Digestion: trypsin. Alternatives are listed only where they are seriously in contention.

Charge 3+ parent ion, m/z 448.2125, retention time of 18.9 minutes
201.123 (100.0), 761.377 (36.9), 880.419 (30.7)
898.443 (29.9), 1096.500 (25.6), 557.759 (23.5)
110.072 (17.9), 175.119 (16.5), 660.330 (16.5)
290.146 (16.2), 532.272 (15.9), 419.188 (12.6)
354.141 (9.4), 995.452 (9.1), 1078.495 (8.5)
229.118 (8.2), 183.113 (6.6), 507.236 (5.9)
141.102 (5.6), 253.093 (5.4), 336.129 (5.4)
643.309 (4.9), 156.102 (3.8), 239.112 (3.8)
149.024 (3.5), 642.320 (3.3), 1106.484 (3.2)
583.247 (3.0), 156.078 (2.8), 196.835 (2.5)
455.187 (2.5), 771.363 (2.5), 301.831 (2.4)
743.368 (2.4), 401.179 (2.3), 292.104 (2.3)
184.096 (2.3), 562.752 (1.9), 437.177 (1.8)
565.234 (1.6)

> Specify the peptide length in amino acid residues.
Residues: 11.

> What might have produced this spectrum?
DLTDHTQIEDR
How sure: 99%
Other contenders: none close

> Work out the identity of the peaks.
175.119 y1; 290.146 y2; 419.188 y3; 532.272 y4; 660.330 y5; 761.377 y6; 898.443 y7; 507.236 y8(2+); 557.759 y9(2+); 229.118 b2; 401.179 y3-H2O; 642.320 y5-H2O; 643.309 y5-NH3; 743.368 y6-H2O; 880.419 y7-H2O; 995.452 y8-H2O; 1096.500 y9-H2O; 201.123 a2; 239.112 internal HT; 253.093 internal DH; 336.129 internal TDH-H2O; 354.141 internal TDH; 455.187 internal TDHT; 110.072 immonium H